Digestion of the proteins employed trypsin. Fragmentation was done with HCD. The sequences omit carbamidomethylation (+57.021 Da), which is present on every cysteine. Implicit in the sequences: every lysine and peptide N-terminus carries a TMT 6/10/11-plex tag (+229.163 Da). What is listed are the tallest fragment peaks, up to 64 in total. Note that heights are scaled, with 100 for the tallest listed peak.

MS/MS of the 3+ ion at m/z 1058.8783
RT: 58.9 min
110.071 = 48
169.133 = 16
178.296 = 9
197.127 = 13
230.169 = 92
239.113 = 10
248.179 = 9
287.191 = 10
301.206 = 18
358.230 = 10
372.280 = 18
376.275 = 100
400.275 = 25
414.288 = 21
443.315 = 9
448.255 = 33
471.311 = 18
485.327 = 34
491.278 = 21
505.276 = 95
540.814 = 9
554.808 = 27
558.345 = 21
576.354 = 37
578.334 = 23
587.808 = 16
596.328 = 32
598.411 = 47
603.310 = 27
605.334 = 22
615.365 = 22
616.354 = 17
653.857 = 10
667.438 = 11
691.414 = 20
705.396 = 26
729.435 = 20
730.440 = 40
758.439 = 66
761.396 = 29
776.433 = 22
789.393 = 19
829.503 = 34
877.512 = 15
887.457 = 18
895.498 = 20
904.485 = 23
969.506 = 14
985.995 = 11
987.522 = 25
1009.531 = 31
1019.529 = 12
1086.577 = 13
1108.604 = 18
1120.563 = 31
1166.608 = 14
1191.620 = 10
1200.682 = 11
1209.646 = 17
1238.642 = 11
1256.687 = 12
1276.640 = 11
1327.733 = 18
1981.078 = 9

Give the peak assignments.
mz,ion
376.28,y(1) +K
576.35,y(3) +AE
705.40,y(4) +E
776.43,y(5) +A
904.49,y(6) +Q
1120.56,y(8) +TD
1276.64,y(10) +GV
301.21,b(1) +A
414.29,b(2) +I
485.33,b(3) +A
598.41,b(4) +L
758.44,b(5) +C
895.50,b(6) +H
448.26,b(6)²⁺
1009.53,b(7) +N
505.28,b(7)²⁺
1108.60,b(8) +V
554.81,b(8)²⁺
1209.65,b(9) +T
605.33,b(9)²⁺
653.86,b(10)²⁺ +P
558.35,y(3)-H2O
887.46,y(6)-NH3
596.33,b(9)-H2O²⁺
169.13,PV-CO internal
197.13,PV internal
110.07,imm H
230.17,whole tag

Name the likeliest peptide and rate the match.
AIALCHNVTPVYESNGVTDQAEAEK (prob. 0.99)
Probably mixed in: GIASGPTSSVLGAHTENQASSDSVLSDK (3+, m/z 1058.55): b(2) 400.28, b(3) 471.31, y(3) 578.33, b(5) 615.37, y(4) 691.41, y(6) 877.51, b(9) 987.52, y(9) 1166.61, b(13) 1327.73